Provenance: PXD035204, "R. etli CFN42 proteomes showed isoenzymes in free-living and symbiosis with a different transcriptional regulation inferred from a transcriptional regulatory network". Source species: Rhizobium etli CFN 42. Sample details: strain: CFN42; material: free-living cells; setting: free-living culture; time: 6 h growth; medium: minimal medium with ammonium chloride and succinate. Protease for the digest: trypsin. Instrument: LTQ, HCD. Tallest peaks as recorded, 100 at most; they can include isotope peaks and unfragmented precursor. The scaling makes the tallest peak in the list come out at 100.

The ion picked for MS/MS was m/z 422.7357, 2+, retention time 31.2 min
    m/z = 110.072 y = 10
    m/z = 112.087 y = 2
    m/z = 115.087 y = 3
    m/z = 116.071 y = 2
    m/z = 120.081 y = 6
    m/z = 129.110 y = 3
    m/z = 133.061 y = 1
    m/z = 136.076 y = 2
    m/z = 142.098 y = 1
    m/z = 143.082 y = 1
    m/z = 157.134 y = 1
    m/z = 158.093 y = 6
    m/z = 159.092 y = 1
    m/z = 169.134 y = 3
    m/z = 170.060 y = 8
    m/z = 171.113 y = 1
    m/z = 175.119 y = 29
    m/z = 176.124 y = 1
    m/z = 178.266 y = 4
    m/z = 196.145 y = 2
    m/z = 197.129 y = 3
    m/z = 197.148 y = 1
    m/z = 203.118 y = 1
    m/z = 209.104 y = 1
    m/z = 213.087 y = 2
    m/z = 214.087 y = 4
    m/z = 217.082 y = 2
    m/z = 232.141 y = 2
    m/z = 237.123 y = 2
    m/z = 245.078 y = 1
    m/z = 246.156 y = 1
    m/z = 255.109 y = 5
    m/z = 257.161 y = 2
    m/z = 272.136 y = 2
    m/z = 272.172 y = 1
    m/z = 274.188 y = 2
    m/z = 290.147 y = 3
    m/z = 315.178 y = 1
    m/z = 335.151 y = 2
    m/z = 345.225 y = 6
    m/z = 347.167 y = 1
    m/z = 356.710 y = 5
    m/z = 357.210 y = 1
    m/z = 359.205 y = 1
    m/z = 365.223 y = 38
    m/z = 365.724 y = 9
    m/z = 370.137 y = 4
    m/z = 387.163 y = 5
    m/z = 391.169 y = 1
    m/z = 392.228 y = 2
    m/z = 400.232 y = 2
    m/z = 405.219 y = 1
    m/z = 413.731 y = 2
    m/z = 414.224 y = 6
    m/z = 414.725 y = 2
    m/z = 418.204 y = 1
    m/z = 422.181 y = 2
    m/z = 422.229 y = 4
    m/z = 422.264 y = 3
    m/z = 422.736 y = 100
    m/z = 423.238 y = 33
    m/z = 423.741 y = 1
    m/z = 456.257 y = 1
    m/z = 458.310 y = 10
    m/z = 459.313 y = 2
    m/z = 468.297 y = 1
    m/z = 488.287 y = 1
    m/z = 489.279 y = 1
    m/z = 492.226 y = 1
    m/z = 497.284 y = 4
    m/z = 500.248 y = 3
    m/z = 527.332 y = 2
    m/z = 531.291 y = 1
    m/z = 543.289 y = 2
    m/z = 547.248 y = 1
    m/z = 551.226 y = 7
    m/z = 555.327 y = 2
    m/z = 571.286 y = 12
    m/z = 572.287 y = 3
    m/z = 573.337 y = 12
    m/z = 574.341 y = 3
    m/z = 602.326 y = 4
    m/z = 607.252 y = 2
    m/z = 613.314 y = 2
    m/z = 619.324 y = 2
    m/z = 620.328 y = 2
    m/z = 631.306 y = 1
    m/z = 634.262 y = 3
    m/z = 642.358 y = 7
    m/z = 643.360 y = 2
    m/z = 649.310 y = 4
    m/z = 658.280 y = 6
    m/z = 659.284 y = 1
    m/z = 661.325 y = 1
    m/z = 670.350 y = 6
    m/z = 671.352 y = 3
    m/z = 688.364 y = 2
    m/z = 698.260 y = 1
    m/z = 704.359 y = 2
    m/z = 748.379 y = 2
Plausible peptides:
  DRDIAVR	secure, 99%
Bonds covered: 6 of 6
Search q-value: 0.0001
Protein match: Probable alcohol dehydrogenase protein, glucose-methanol-choline (GMC) family (RHE_PE00280, Q2K0R9)
Protein positions: 415-421
Species: Rhizobium etli
Residues whose order the peaks leave open: none
Ions assigned: 175.119 [y1+ +R], 274.188 [y2+ +V], 345.225 [y3+ +A], 458.310 [y4+ +I], 573.337 [y5+ +D], 365.223 [y6++ +R], 272.136 [b2+ +DR], 387.163 [b3+ +D], 500.248 [b4+ +I], 571.286 [b5+ +A], 670.350 [b6+ +V], 158.093 [y1-NH3+], 257.161 [y2-NH3+], 555.327 [y5-H2O+], 356.710 [y6-NH3++], 255.109 [b2-NH3+], 370.137 [b3-NH3+], 543.289 [a5+], 642.358 [a6+], 413.731 [prec-H2O++], 414.224 [prec-NH3++], 422.736 [prec++], 171.113 [int(AV)], 456.257 [int(RDIA)], 112.087 [imm(R-NH3)], 176.124 [y1+ iso1], 357.210 [y6-NH3++ iso1], 365.724 [y6++ iso1], 414.725 [prec-NH3++ iso1], 423.238 [prec++ iso1], 423.741 [prec++ iso2], 459.313 [y4+ iso1], 572.287 [b5+ iso1], 574.341 [y5+ iso1], 643.360 [a6+ iso1], 671.352 [b6+ iso1]